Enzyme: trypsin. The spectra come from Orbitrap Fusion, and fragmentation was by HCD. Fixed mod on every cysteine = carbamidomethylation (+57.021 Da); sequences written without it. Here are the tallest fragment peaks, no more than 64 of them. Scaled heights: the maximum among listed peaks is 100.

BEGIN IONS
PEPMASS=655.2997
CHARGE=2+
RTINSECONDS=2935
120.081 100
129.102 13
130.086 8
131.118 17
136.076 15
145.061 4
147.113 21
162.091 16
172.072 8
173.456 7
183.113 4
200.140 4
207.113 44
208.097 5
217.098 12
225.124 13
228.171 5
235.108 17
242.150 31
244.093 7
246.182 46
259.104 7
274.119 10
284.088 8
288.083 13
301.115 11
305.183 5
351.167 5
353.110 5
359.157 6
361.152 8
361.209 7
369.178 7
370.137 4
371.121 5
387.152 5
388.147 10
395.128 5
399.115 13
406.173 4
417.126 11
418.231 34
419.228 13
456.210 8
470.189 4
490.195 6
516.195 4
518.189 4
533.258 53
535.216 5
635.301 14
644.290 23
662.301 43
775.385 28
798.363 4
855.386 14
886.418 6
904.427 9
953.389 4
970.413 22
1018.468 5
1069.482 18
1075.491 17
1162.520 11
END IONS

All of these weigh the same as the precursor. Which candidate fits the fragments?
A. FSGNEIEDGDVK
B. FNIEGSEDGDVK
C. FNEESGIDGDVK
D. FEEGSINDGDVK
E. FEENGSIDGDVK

A fits best. The number of matched b and y ions is 14 for A, 7 for B, 6 for C, 7 for D and 7 for E.

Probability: 99%
Peak labels: immonium F at 120.081 | y_1-H2O at 129.102 | y_1-NH3 at 130.086 | internal SG at 145.061 | y_1 at 147.113 | internal GN at 172.072 | a_2 at 207.113 | b_2-H2O at 217.098 | y_2-H2O at 228.171 | b_2 at 235.108 | internal NE at 244.093 | y_2 at 246.182 | internal SGN at 259.104 | b_3-H2O at 274.119 | internal DGD at 288.083 | internal GNE at 301.115 | y_3 at 361.209 | internal DGDV at 387.152 | internal SGNE at 388.147 | b_4 at 406.173 | internal EDGD at 417.126 | y_4 at 418.231 | b_5-NH3 at 518.189 | y_5 at 533.258 | b_5 at 535.216 | y_6-H2O at 644.290 | y_6 at 662.301 | y_7 at 775.385 | y_8-H2O at 886.418 | y_8 at 904.427 | y_9 at 1018.468 | y_10 at 1075.491 | y_11 at 1162.520